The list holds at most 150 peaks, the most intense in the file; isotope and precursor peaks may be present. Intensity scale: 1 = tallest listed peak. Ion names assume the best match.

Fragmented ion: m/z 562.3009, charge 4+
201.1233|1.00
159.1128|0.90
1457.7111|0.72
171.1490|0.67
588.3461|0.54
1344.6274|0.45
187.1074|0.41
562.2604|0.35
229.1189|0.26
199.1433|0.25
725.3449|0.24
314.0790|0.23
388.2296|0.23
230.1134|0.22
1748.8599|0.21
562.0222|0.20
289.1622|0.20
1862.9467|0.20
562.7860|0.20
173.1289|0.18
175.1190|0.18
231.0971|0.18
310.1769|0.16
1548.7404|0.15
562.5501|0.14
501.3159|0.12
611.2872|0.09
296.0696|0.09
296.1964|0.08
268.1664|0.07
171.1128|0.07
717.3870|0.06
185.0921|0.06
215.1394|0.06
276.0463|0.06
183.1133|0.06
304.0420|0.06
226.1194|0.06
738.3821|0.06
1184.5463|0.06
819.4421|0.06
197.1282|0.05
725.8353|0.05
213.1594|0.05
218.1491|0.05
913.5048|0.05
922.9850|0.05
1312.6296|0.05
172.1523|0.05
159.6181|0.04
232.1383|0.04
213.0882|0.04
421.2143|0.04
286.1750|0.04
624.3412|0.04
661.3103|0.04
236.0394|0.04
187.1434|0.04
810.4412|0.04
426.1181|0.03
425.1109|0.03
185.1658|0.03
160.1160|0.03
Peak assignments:
ion	m/z
a2	171.1490
a2 iso1	172.1523
b2	199.1433
b3-H2O	268.1664
b3	286.1750
y2	310.1769
y3-H2O	421.2143
y5	624.3412
y11++	725.3449
y6	738.3821
y9	1184.5463
y10	1312.6296
y12	1548.7404
y14	1748.8599
Best candidate: VVSVLTVVHQDW[Dioxidation]LNGKEYK
Confidence: 85%
Share of listed intensity explained: 20%; Bonds covered: 10 of 18; Observed mass: 2245.174 Da

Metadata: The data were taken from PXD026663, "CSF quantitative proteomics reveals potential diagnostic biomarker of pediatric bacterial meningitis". Biological source: Homo sapiens. Label-free proteomics of cerebrospinal fluid from children with bacterial meningitis, viral meningitis and non-infected hospital controls. The aim is to find proteins that distinguish bacterial meningitis from the other groups as diagnostic biomarkers. Experimental condition: material: cerebrospinal fluid. Protein cleavage by trypsin. Instrument of acquisition: Q Exactive. The peak lists were processed by MaxQuant, which moves fragments of known charge to their 1+ m/z.